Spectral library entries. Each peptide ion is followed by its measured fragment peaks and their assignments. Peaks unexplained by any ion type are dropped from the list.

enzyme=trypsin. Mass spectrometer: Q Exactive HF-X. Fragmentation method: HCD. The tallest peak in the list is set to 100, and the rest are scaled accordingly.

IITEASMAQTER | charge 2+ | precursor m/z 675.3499
[
- [1236.594,7] "y11"
- [1123.518,100] "y10"
- [1105.509,5] "y10-H2O"
- [1022.469,24] "y9"
- [893.425,51] "y8"
- [822.388,47] "y7"
- [805.361,6] "y7-NH3"
- [735.352,23] "y6"
- [666.342,10] "precursor-H2O++"
- [609.798,5] "y11-H2O++"
- [604.313,24] "y5"
- [562.268,4] "y10++"
- [553.260,4] "y10-H2O++"
- [533.275,11] "y4"
- [457.274,5] "b4"
- [439.264,5] "b4-H2O"
- [405.214,10] "y3"
- [389.172,3] "internal TEAS"
- [328.227,12] "b3"
- [310.217,5] "b3-H2O"
- [304.166,4] "y2"
- [302.138,12] "internal TEA"
- [287.140,3] "y2-NH3"
- [231.100,24] "internal TE"
- [227.178,45] "b2"
- [215.142,10] "internal IT"
- [203.105,13] "internal TE-CO"
- [201.090,8] "internal EA"
- [200.106,4] "internal AQ"
- [199.183,100] "a2"
- [197.131,3] "internal IT-H2O"
- [175.121,27] "y1"
- [102.057,3] "Imm-E"
- [101.073,3] "Imm-Q"
]
Confidence: 0.99

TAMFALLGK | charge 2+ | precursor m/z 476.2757
[
- [850.495,9] "y8"
- [779.458,51] "y7"
- [648.416,45] "y6"
- [501.345,26] "y5"
- [467.268,1] "precursor-H2O++"
- [463.243,11] "internal MFAL"
- [445.288,4] "internal FALL"
- [430.308,11] "y4"
- [421.196,1] "internal AMFA"
- [390.232,3] "y7++"
- [381.721,1] "y7-NH3++"
- [350.157,17] "internal AMF"
- [332.201,12] "internal FAL"
- [317.222,23] "y3"
- [304.136,6] "b3"
- [298.214,2] "internal ALL"
- [286.126,2] "b3-H2O"
- [279.119,5] "internal MF"
- [251.124,11] "internal MF-CO"
- [219.116,4] "internal FA"
- [204.137,19] "y2"
- [203.088,2] "internal AM"
- [187.110,1] "y2-NH3"
- [186.126,4] "y2-H2O"
- [185.132,2] "internal AL"
- [175.092,5] "internal AM-CO"
- [173.094,61] "b2"
- [155.083,1] "b2-H2O"
- [147.115,6] "y1"
- [145.099,100] "a2"
- [130.088,2] "y1-NH3"
- [129.104,6] "y1-H2O"
- [120.083,7] "Imm-F"
- [104.054,29] "Imm-M"
]
Confidence: 0.99

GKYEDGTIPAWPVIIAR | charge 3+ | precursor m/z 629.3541
[
- [1218.589,4] "b11"
- [1032.513,16] "b10"
- [1022.616,8] "y9"
- [1014.507,4] "b10-H2O"
- [925.580,6] "y8"
- [864.420,12] "b8"
- [854.534,11] "y7"
- [846.409,8] "b8-H2O"
- [733.320,5] "b7-H2O"
- [668.453,100] "y6"
- [593.264,3] "b5"
- [571.401,16] "y5"
- [511.818,5] "y9++"
- [472.330,29] "y4"
- [427.769,5] "y7++"
- [419.258,3] "y7-NH3++"
- [359.243,7] "y3"
- [355.179,11] "internal PAW"
- [334.730,28] "y6++"
- [310.217,4] "internal PVI"
- [246.158,2] "y2"
- [197.131,16] "internal PV"
- [186.126,10] "b2"
- [185.131,2] "internal IA"
- [175.121,8] "y1"
- [169.136,16] "internal PV-CO"
- [169.099,15] "b2-NH3"
- [159.094,71] "Imm-W"
- [157.136,3] "internal IA-CO"
- [136.078,13] "Imm-Y"
- [102.057,3] "Imm-E"
]
Confidence: 0.99